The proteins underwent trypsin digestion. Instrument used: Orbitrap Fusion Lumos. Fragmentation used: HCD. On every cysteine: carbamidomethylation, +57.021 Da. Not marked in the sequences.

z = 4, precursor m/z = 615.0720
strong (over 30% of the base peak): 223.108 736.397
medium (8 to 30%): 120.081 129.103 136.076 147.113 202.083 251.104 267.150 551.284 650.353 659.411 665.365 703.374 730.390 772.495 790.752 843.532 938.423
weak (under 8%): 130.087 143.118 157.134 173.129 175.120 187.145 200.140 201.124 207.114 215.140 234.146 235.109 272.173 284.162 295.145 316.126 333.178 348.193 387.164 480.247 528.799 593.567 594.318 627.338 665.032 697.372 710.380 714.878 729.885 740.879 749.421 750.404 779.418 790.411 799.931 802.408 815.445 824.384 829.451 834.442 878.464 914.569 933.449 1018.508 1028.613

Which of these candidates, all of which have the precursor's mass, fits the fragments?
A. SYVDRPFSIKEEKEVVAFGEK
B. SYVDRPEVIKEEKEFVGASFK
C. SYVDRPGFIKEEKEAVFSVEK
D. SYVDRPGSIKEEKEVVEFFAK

SYVDRPFSIKEEKEVVAFGEK, labeled A. b and y ions matched to peaks: 13 for A, 7 for B, 7 for C and 6 for D.

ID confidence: near certain, 99%
Fragment annotation: [(120.081, "F immonium"), (129.103, "y1-H2O"), (130.087, "y1-NH3"), (136.076, "Y immonium"), (147.113, "y1"), (173.129, "SI-CO internal"), (201.124, "SI internal"), (207.114, "FS-CO internal"), (223.108, "a2"), (235.109, "FS internal"), (251.104, "b2"), (333.178, "y3"), (348.193, "FSI internal"), (480.247, "y4"), (551.284, "y5"), (650.353, "y6"), (665.032, "y17³⁺"), (703.374, "y18³⁺"), (736.397, "y19³⁺"), (749.421, "y7"), (790.411, "b13²⁺"), (790.752, "y20³⁺"), (878.464, "y8")]
Further peaks fit a co-eluting peptide: SNNAALAQILSK (2+), giving b2 202.083, y2 234.146, b3 316.126, b4 387.164, y6 659.411, y7 772.495, y8 843.532, y9 914.569, y10 1028.613